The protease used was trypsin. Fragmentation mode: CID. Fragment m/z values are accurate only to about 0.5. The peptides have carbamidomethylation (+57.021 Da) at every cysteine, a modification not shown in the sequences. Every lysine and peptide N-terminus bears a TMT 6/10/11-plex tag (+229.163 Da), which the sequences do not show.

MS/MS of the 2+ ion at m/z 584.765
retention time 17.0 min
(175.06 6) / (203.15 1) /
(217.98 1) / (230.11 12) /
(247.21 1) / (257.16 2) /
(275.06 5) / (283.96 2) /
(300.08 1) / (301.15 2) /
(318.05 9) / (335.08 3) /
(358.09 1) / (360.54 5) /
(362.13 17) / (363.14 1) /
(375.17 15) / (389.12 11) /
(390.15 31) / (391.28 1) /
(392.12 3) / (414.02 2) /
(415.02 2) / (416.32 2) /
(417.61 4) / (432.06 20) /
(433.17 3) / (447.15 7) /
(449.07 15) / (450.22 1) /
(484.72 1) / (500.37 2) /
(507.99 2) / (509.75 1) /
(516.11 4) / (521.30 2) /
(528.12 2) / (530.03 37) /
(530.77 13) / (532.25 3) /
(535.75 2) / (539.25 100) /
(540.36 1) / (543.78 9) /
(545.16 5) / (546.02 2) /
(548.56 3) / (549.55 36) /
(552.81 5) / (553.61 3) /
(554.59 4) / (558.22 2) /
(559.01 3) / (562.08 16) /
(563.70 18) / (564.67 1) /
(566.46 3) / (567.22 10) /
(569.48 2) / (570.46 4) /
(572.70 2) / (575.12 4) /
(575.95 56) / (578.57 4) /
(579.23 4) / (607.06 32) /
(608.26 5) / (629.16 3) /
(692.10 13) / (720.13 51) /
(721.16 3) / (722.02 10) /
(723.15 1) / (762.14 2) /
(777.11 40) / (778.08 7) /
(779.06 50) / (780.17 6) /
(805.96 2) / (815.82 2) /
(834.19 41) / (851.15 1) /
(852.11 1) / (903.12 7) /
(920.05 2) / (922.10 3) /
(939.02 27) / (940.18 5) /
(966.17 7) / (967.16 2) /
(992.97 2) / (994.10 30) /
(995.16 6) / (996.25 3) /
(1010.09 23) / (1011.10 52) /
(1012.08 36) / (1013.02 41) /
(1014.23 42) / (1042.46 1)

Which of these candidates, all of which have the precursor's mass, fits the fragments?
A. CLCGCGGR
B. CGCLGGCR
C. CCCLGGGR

Choice B, CGCLGGCR.

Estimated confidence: high, 99%
Fragment assignments: 175.06 is y1 | 318.05 is y2-NH3 | 335.08 is y2 | 362.13 is a1 | 390.15 is b1 or y7 2+ | 392.12 is y3 | 432.06 is y4-NH3 | 433.17 is y4-NH3 isotope | 447.15 is b2 | 449.07 is y4 | 450.22 is y4 isotope | 545.16 is y5-NH3 | 546.02 is y5-NH3 isotope | 562.08 is y5 | 575.95 is prec-H2O 2+ | 579.23 is a3 | 607.06 is b3 | 692.10 is a4 | 720.13 is b4 | 721.16 is b4 isotope | 722.02 is y6 | 723.15 is y6 isotope | 777.11 is b5 | 778.08 is b5 isotope | 779.06 is y7 | 780.17 is y7 isotope | 834.19 is b6 | 994.10 is b7 | 995.16 is b7 isotope